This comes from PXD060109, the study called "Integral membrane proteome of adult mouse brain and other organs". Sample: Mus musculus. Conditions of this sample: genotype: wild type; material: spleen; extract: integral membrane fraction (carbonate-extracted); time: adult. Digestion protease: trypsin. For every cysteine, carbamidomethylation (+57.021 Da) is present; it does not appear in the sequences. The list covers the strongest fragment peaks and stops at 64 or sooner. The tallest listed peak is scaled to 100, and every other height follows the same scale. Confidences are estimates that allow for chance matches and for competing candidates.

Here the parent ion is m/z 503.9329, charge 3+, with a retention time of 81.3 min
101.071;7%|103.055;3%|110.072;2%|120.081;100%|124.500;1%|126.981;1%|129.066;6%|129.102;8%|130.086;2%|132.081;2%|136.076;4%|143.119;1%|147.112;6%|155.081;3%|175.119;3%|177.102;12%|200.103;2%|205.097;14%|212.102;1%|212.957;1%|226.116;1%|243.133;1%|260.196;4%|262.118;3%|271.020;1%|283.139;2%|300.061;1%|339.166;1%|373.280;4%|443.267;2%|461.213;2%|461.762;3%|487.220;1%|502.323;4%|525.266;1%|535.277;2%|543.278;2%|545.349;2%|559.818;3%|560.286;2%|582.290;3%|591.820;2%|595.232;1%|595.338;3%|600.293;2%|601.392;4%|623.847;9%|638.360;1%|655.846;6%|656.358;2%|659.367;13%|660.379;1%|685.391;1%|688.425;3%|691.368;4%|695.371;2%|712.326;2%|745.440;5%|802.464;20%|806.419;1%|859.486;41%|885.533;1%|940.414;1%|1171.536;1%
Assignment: GAAGALM(+15.99)VYDITRR
Match confidence: 90%
Modified residues: oxidation on M7 | Calculated monoisotopic mass: 1508.7769 Da | Precursor mass error: -0.1 ppm | Explained intensity: 20% | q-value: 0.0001 | From protein: Ras-related protein Rab-14 (Rab14, Q91V41) | Taxon: Mus musculus
Fragment assignments:
a2	101.071
b2	129.066
immonium Y	136.076
y1	175.119
b3	200.103
y7 2+	461.762
y8 2+	535.277
y4	545.349
y9-CH4SO 2+	559.818
y9 2+	591.820
y11-CH4SO 2+	623.847
y11 2+	655.846
y12-CH4SO 2+	659.367
y5	660.379
y12 2+	691.368
y6-NH3	806.419
Probable co-eluting peptide: FGGGSVELLK (2+), giving y1 147.112, b2 205.097, y2 260.196, b3 262.118, y3 373.280, y4 502.323, y5 601.392, y6 688.425, y8 802.464, y9 859.486